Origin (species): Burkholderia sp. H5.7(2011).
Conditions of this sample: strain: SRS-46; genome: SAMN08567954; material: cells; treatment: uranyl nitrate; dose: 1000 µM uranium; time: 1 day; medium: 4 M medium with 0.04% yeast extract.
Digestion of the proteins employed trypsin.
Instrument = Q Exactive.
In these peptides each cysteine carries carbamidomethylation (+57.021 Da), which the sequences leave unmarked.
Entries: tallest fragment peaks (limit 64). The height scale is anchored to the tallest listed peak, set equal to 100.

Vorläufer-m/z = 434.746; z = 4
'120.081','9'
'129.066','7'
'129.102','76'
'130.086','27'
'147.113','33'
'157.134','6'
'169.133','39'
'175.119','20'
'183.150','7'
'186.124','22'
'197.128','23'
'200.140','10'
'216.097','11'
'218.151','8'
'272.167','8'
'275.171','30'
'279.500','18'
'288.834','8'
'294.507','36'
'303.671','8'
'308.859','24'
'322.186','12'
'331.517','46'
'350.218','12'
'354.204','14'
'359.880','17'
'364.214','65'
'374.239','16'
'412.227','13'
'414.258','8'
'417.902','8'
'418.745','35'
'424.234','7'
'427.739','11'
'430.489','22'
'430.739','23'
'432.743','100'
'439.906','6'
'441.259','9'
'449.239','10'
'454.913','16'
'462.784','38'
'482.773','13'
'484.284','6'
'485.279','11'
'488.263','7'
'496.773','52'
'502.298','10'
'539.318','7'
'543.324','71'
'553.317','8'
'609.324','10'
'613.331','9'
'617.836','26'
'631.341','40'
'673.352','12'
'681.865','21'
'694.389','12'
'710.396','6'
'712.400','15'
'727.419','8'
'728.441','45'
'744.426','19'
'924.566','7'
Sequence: RRLTAEHQIEQVGAK
Posterior probability: 0.99
Mods: none | Molecular formula: C73H126N26O23 | Matched intensity: 56% | Backbone bonds with an ion: 9 of 14 | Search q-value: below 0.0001
Peak assignments:
y1 +K 147.113
y2 +A 218.151
y3 +G 275.171
y4 +V 374.239
y5 +Q 502.298
y6 +E 631.341
y7 +I 744.426
b6 727.419
b6 2+ 364.214
b7 2+ +H 432.743
b7 3+ 288.834
b8 2+ +Q 496.773
b8 3+ 331.517
b9 2+ +I 553.317
b10 2+ +E 617.836
b10 3+ 412.227
b11 2+ +Q 681.865
b11 3+ 454.913
y1-H2O 129.102
y1-NH3 130.086
y2-H2O 200.140
y6-H2O 613.331
y8-H2O 2+ 427.739
b6-NH3 710.396
b7-NH3 2+ 424.234
b8-NH3 2+ 488.263
b10-NH3 2+ 609.324
b11-NH3 2+ 673.352
precursor-NH3 4+ 430.489
int. GA 129.066
precursor-NH3 4+ isotope 430.739
Looks chimeric with: NTAKPISVPVGKPTLGR, 4+, precursor 434.51. Ions: y1 175.119, b2 216.097, y5 543.324, b7 712.400, y7 728.441, y9 924.566